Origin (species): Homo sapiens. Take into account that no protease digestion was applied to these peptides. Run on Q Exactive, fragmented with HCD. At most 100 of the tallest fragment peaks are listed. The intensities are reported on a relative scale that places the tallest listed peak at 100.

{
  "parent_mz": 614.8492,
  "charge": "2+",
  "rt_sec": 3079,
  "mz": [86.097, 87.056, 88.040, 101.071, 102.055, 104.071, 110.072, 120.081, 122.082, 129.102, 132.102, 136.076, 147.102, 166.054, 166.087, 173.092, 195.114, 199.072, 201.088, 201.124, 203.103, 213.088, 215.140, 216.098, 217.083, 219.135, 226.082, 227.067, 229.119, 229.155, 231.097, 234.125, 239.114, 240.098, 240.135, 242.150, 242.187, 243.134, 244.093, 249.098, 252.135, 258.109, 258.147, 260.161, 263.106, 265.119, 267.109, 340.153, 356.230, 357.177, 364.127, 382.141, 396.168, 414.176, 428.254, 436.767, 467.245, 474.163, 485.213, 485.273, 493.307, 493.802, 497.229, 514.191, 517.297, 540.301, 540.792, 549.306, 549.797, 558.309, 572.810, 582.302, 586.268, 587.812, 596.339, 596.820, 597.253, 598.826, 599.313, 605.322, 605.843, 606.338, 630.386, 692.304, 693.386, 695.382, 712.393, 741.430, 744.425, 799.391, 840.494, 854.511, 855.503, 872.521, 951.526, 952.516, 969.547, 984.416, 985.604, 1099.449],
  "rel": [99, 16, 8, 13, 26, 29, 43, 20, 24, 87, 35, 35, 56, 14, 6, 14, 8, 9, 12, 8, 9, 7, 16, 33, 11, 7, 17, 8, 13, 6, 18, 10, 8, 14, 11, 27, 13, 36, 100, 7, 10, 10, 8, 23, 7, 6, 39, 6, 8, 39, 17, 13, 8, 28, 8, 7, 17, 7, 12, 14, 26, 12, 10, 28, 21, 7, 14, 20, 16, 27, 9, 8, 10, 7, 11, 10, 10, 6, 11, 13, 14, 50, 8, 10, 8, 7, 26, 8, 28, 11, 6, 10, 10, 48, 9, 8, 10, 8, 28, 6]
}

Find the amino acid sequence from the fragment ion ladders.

For precursor m/z 614.8492 and charge 2+: neutral mass 1227.684 Da.

The y-ion series, read from the C-terminus, with a start of 19.018 (water plus a proton):
y1 132.102: +113.084 = L/I
y2 260.161: +128.059 = Q
y4 517.297: +257.136 = a gap (could be A + W, or E + K, or R + T, in either order)
y5 630.386: +113.089 = L/I
y6 744.425: +114.039 = N
y7 872.521: +128.096 = K
y8 985.604: +113.083 = L/I
Remainder from the last y ion to MH+: 243.09 = a gap (could be D + Q, or E + N, or G + W, in either order)

b ions read from the N-terminal end; the starting point is a proton (1.007):
b2 244.093: +243.086 = a gap (could be D + Q, or E + N, or G + W, in either order)
b3 357.177: +113.084 = L/I
b4 485.273: +128.096 = K
b5 599.313: +114.040 = N
b6 712.393: +113.080 = L/I
b7 840.494: +128.101 = K
b8 969.547: +129.053 = E
Gap from the last b ion to MH+ - H2O: 241.13 = a gap (could be L/I + Q, in either order)

These steps get as far as [gap 243.086]LKNLKEQL, leaving the gaps open. L stands for leucine or isoleucine, which have the same mass.

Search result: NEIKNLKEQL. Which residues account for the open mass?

243.086 = NE (calculated 243.086)
Calculated mass 1227.682 Da; observed 1227.684 Da.

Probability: 99%
Ions assigned:
244.093  b2
86.097  imm. L/I
606.338  p-NH3++
872.521  y7
357.177  b3
243.134  y2-NH3
132.102  y1
216.098  a2
985.604  y8
744.425  y6
242.150  y2-H2O
712.393  b6
102.055  imm. E
493.307  y8++
260.161  y2
517.297  y4
549.306  b9++
226.082  b2-H2O
87.056  a1
240.098  internal EQ-H2O
605.843  p-H2O++
485.273  b4
540.792  b9-NH3++
101.071  imm. Q
242.187  internal IK
599.313  b5
240.135  internal KE-H2O
258.109  internal EQ
969.547  b8
855.503  y7-NH3
854.511  y7-H2O
951.526  b8-H2O
630.386  y5
952.516  b8-NH3
258.147  internal KE
356.230  internal IKN
227.067  b2-NH3
428.254  y7-NH3++
436.767  y7++
540.301  b9-H2O++
340.153  b3-NH3
840.494  b7